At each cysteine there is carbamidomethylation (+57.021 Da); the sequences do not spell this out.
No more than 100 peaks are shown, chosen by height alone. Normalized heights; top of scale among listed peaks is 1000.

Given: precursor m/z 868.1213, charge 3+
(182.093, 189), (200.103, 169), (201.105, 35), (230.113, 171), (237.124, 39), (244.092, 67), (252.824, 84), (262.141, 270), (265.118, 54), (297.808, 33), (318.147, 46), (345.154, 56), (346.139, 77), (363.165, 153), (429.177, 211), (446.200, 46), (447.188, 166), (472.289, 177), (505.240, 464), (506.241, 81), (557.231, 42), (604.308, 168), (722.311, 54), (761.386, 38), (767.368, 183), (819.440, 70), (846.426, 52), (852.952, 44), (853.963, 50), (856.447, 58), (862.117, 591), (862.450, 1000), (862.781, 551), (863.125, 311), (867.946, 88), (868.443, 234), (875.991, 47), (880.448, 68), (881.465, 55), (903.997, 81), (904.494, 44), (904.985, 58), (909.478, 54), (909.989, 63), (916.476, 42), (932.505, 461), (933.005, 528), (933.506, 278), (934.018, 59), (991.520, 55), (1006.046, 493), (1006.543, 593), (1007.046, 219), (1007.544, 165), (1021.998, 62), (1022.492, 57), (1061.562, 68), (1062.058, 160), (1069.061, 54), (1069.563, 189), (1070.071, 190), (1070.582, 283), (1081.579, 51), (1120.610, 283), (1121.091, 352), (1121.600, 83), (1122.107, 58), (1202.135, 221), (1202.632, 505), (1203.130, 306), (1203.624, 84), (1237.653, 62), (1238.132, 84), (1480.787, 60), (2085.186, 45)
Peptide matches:
1) QAYTQFGGLRPFGVSILYVGWDK | 99%
Mods: none; Precursor error: +1.6 ppm; Explained intensity: 79%; Bond coverage: 12 of 22; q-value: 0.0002; Protein: Proteasome subunit alpha type-4 (NEMVEDRAFT_v1g148426, A7T700); Precursor neutral mass: 2601.342 Da; Order taken from the database: T4-Q5, G8-R10, P11-I16, G20-W21, D22-K23
Fragment assignments: 182.093 [b2-H2O] | 200.103 [b2] | 201.105 [b2 isotope] | 230.113 [internal-TQ] | 237.124 [internal-YT-CO] | 262.141 [y2] | 265.118 [internal-YT] | 345.154 [b3-H2O] | 346.139 [b3-NH3] | 363.165 [b3] | 446.200 [b4-H2O] | 447.188 [b4-NH3] | 505.240 [y4] | 506.241 [internal-YVGW] | 604.308 [y5] | 722.311 [b6-NH3] | 767.368 [y6] | 852.952 [b16-H2O++] | 862.117 [parent-H2O+++] | 862.450 [parent-H2O+++ isotope] | 862.781 [parent-H2O+++ 2nd isotope] | 880.448 [y7] | 903.997 [y16++] | 904.494 [y16++ isotope] | 909.478 [b17-H2O++] | 932.505 [y17++] | 933.005 [y17++ isotope] | 933.506 [y17++ 2nd isotope] | 991.520 [b18-NH3++] | 1006.046 [y18++] | 1006.543 [y18++ isotope] | 1007.046 [y18++ 2nd isotope] | 1007.544 [y18++ 3rd isotope] | 1061.562 [y19-NH3++] | 1062.058 [y19-NH3++ isotope] | 1069.061 [b20-H2O++] | 1069.563 [b20-NH3++] | 1070.071 [b20-NH3++ isotope] | 1070.582 [b20-NH3++ 2nd isotope] | 1120.610 [y20++] | 1202.135 [y21++] | 1202.632 [y21++ isotope] | 1203.130 [y21++ 2nd isotope] | 1203.624 [y21++ 3rd isotope] | 1237.653 [y22++] | 1480.787 [y13]

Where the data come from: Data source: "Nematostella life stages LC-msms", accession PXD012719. Origin (species): Nematostella vectensis. Digest: trypsin. Acquired on Q Exactive with HCD.